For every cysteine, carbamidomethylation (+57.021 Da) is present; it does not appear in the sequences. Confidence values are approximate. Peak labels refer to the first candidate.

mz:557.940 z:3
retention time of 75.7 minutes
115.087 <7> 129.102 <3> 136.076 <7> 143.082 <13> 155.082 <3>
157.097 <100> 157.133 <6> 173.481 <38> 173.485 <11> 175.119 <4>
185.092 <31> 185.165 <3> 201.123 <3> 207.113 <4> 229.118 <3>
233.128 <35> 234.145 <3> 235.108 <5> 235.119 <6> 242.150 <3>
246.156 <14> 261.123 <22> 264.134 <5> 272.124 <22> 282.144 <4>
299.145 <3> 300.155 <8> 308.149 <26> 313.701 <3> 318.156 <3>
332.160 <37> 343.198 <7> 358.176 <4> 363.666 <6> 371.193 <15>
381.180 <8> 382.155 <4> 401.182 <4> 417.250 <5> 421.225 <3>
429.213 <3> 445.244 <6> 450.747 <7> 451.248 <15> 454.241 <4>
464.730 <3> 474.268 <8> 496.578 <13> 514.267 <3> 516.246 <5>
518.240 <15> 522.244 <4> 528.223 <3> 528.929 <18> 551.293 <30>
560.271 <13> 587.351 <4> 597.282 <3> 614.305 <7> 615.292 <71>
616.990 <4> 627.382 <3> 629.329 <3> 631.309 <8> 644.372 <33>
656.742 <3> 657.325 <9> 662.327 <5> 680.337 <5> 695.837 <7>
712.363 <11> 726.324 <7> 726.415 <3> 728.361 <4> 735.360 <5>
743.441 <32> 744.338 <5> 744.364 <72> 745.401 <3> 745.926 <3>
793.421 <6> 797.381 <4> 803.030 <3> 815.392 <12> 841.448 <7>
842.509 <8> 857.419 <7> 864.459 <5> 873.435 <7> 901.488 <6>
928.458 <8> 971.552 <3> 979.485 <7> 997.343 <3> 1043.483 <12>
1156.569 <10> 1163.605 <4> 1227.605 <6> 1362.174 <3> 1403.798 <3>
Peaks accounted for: {"234.145": "y(2) +SK", "381.180": "y(3) +M[Oxidation]", "518.240": "y(4) +H", "615.292": "y(5) +P", "308.149": "y(5)²⁺", "744.338": "y(6) +E", "857.419": "y(7) +L", "429.213": "y(7)²⁺", "928.458": "y(8) +A", "464.730": "y(8)²⁺", "1043.483": "y(9) +D", "522.244": "y(9)²⁺", "1156.569": "y(10) +L", "1227.605": "y(11) +A", "614.305": "y(11)²⁺", "695.837": "y(12)²⁺ +Y", "496.578": "y(13)³⁺ +P", "528.929": "y(14)³⁺ +P", "185.092": "b(2) +SP", "282.144": "b(3) +P", "516.246": "b(5) +YA", "629.329": "b(6) +L", "815.392": "b(8) +DA", "129.102": "y(1)-H2O", "454.241": "y(4)-CH4SO", "551.293": "y(5)-CH4SO", "597.282": "y(5)-H2O", "299.145": "y(5)-H2O²⁺", "680.337": "y(6)-CH4SO", "726.324": "y(6)-H2O", "363.666": "y(6)-H2O²⁺", "793.421": "y(7)-CH4SO", "864.459": "y(8)-CH4SO", "979.485": "y(9)-CH4SO", "1163.605": "y(11)-CH4SO", "735.360": "y(13)-H2O²⁺", "264.134": "b(3)-H2O", "797.381": "b(8)-H2O", "157.097": "a(2)", "201.123": "internal LD-CO", "207.113": "internal YA-CO", "229.118": "internal LD", "233.128": "internal PY-CO", "235.108": "internal YA", "235.119": "internal PH", "261.123": "internal PY", "300.155": "internal ALD", "332.160": "internal PYA", "358.176": "internal PPY", "371.193": "internal ALDA", "382.155": "internal PHM[Oxidation]", "445.244": "internal PYAL", "560.271": "internal PYALD", "631.309": "internal PYALDA", "657.325": "internal PPYALD", "136.076": "immonium Y"}
Candidate peptides:
* SPPYALDALEPHM[Oxidation]SK, probability 99%
Modifications: oxidation on M13
Chemical formula: C74H114N18O24S
Theoretical neutral mass: 1670.7974 Da
Bonds covered: 13 of 14
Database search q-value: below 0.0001

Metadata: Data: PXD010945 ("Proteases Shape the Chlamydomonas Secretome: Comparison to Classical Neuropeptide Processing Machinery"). The sample was taken from Chlamydomonas reinhardtii. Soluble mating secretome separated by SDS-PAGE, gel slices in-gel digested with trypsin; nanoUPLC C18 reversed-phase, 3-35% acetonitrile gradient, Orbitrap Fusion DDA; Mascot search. The digestion used trypsin. Tandem mass spectra were obtained on Orbitrap Fusion by means of HCD fragmentation.